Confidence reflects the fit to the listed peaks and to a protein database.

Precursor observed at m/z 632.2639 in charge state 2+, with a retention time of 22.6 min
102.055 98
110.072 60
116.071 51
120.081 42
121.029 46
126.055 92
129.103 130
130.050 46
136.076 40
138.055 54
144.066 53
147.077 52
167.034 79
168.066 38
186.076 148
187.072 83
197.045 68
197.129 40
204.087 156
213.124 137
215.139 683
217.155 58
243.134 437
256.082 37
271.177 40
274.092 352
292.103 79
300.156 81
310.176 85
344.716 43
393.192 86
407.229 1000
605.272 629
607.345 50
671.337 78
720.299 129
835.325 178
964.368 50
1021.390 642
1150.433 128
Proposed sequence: LEGEDDPDRSM, secure, 99%
PTMs: none
Chemical formula: C49H78N14O23S
Explained intensity: 51%
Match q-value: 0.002
Residues whose order the peaks leave open: P7-D8, R9-M11
Identified fragments: 102.055 Imm-E, 187.072 int(EG), 215.139 a2, 243.134 b2, 300.156 b3, 393.192 y3, 605.272 y5, 720.299 y6, 835.325 y7, 964.368 y8, 1021.390 y9, 1150.433 y10

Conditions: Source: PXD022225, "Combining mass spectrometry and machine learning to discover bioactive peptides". Species: Mus musculus. Peptidome map of seven metabolically active mouse tissues (liver, muscle, ileum, brain, pancreas, epididymal and subcutaneous fat) from four diabetes-research mouse groups: leptin receptor-deficient db/db versus db/+ on C57BL/KS, and C57BL/6J on low-fat versus high-fat diet, with 12 animals per group. The data were used to train a machine learning model that ranks candidate bioactive peptides, some of which were then tested for function. Sample conditions: material: brain; strain: C57BL/KS; genotype: Lepr db/+; health: lean control; time: age 15 weeks. No digest: the peptides were measured without adding a protease. These are HCD spectra.